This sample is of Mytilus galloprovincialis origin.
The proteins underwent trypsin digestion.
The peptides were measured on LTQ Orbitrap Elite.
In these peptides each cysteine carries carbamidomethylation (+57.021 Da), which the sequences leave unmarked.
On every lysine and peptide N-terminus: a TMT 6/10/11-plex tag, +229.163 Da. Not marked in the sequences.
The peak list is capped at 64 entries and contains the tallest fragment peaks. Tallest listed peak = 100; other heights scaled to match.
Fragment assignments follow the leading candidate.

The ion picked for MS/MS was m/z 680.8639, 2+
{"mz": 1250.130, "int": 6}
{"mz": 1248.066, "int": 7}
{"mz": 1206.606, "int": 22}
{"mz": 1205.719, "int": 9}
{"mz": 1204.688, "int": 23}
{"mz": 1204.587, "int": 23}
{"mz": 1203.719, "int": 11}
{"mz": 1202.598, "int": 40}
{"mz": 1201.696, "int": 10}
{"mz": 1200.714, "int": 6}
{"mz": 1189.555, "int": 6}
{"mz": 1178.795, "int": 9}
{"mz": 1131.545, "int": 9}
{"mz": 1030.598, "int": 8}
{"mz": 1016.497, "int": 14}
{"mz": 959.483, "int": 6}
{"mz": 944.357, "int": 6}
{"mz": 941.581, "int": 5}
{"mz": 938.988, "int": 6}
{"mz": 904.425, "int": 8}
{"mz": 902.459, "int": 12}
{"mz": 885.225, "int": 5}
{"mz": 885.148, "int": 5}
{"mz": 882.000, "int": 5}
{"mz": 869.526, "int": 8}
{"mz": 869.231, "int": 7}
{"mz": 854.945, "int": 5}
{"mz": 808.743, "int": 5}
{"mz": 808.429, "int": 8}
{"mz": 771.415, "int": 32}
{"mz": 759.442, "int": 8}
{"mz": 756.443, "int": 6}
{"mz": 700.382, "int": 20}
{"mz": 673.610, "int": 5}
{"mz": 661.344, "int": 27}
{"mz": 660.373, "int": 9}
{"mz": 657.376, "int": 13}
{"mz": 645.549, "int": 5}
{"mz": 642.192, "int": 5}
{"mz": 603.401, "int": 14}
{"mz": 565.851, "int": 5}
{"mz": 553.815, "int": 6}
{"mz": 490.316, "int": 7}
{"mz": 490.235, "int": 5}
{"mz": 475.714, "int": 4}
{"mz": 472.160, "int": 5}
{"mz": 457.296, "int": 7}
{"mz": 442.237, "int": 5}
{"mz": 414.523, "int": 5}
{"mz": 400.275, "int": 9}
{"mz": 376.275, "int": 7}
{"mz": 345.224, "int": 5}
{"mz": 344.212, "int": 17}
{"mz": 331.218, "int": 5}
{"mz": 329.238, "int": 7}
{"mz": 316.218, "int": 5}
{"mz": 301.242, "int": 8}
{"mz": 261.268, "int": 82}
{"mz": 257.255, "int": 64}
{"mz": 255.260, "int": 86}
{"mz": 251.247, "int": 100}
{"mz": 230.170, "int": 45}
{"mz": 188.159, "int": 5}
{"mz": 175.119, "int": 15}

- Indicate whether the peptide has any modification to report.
  Nope.

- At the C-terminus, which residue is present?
  The residue is arginine (R).

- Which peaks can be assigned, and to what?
  175.119,y1
345.224,y3
661.344,y6
904.425,y8
344.212,b1
457.296,b2
700.382,b4
771.415,b5
902.459,b6
1016.497,b7
442.237,y4-NH3
316.218,a1
230.170,whole tag

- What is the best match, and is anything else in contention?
  NLQDAMNVAR - high, 99%